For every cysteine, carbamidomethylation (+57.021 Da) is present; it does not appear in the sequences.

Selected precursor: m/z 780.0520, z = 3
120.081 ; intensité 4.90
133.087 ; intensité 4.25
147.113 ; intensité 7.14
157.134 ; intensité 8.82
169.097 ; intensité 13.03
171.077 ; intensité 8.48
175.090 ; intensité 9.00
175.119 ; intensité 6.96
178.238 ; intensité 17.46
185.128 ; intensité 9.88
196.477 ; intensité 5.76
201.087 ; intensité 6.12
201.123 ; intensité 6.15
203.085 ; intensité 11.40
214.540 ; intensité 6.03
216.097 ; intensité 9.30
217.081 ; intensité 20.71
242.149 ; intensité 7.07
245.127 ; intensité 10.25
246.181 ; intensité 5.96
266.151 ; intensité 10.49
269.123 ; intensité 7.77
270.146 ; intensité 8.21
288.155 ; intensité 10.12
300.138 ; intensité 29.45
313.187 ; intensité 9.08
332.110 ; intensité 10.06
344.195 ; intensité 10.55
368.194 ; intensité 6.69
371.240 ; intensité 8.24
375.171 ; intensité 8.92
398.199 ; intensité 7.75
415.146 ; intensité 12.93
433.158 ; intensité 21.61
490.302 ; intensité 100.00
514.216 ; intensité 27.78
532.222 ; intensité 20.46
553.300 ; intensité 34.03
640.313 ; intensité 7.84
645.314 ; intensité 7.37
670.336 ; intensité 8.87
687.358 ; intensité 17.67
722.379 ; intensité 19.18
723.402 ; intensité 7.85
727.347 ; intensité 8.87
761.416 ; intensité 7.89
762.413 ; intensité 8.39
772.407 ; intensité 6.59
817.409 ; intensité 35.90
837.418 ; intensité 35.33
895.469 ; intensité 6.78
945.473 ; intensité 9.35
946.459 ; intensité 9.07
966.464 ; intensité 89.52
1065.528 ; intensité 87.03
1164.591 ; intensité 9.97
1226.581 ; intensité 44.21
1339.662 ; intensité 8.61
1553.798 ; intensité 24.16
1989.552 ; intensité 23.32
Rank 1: TDDTVIATAATNVVEDTMPFVK, probability 99%
Calculated monoisotopic mass: 2337.1410 Da
Explained intensity: 58%
Organism: Trichoplusia ni
Measured neutral mass: 2337.134 Da
Identified fragments: 147.113 -> y1+ | 246.181 -> y2+ | 490.302 -> y4+ | 722.379 -> y6+ | 837.418 -> y7+ | 966.464 -> y8+ | 1065.528 -> y9+ | 1164.591 -> y10+ | 217.081 -> b2+ | 332.110 -> b3+ | 433.158 -> b4+ | 532.222 -> b5+ | 645.314 -> b6+ | 817.409 -> b8+ | 895.469 -> y17-NH3++ | 415.146 -> b4-H2O+ | 514.216 -> b5-H2O+ | 157.134 -> internal-IA-CO | 185.128 -> internal-IA | 201.123 -> internal-TV | 216.097 -> internal-TN | 245.127 -> internal-PF | 313.187 -> internal-NVV | 344.195 -> internal-PFV | 120.081 -> F immonium

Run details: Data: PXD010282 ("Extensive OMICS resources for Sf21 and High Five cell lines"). Species in the dataset: Spodoptera frugiperda and Trichoplusia ni. Digested with trypsin. Multiply charged fragments may be listed at their singly charged m/z, since the data were charge-deconvoluted.